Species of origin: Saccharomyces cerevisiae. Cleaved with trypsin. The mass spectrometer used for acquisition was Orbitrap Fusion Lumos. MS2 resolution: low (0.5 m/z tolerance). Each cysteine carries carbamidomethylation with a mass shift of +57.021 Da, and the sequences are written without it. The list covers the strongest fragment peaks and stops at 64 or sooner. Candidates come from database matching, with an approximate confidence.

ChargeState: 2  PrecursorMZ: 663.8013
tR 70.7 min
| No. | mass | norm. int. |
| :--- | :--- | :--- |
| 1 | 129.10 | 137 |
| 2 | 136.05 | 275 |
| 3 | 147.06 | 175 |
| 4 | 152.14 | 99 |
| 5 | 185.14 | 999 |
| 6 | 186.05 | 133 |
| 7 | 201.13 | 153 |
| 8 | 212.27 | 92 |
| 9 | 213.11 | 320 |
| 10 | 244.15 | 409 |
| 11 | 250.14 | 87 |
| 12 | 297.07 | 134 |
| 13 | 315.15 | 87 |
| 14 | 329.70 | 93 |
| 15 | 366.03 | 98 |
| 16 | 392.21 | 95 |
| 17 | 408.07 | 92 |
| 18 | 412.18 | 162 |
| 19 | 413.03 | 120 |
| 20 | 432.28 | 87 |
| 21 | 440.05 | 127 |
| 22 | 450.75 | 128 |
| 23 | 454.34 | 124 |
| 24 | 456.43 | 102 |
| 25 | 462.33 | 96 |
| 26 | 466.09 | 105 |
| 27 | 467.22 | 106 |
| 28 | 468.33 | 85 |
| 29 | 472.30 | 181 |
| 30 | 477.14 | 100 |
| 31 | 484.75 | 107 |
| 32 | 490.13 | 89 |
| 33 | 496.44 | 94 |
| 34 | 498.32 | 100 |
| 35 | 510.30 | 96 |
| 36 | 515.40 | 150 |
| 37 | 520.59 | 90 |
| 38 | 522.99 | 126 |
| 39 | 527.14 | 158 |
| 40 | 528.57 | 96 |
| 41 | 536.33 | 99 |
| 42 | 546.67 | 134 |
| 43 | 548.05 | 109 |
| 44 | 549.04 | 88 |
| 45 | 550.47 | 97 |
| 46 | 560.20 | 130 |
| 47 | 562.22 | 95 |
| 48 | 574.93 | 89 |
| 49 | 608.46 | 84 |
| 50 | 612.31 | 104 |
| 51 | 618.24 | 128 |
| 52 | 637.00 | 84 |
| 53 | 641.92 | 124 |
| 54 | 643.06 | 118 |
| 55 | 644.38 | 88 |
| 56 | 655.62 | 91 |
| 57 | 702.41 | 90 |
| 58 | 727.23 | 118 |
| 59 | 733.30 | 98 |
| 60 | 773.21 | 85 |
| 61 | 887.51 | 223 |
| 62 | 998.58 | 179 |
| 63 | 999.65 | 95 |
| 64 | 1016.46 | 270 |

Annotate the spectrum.
147.06 = y(1) +K; 244.15 = y(2) +P; 510.30 = y(4) +S(ph)V; 213.11 = b(2) +LV; 702.41 = b(7); 129.10 = y(1)-H2O; 412.18 = y(4)-H3PO4; 527.14 = y(5)-H3PO4; 887.51 = y(9)-H3PO4; 1016.46 = y(10)-H3PO4; 185.14 = a(2)

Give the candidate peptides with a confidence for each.
  LVEGSTDDS(ph)VPK [98%]

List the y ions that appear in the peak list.
y1, y2 and y4.

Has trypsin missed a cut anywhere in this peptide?
There are none.